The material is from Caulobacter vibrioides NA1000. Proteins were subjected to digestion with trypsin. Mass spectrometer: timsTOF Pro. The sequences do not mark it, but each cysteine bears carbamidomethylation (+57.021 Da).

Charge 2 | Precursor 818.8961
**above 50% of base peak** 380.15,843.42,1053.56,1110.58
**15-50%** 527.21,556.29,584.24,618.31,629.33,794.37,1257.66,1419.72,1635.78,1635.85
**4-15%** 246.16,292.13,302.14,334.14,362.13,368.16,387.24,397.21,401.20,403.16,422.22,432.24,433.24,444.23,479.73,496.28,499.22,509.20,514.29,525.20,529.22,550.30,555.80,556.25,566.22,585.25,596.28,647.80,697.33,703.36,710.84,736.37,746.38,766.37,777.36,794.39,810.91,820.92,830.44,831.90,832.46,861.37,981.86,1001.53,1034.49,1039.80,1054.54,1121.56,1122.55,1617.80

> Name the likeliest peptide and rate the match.
SEYFGPLPQWWAR (0.99)

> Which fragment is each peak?
ion	m/z
y2	246.16
b3-H2O	362.13
int(YFG)	368.16
b3	380.15
y6²⁺	422.22
y3	432.24
a4	499.22
b4-H2O	509.20
b4	527.21
y9²⁺	555.80
b5-H2O	566.22
b5	584.24
y4	618.31
y10²⁺	629.33
y5	746.38
y12-H2O²⁺	766.37
b7	794.37
y6	843.42
y8	1053.56
y9	1110.58
y10	1257.66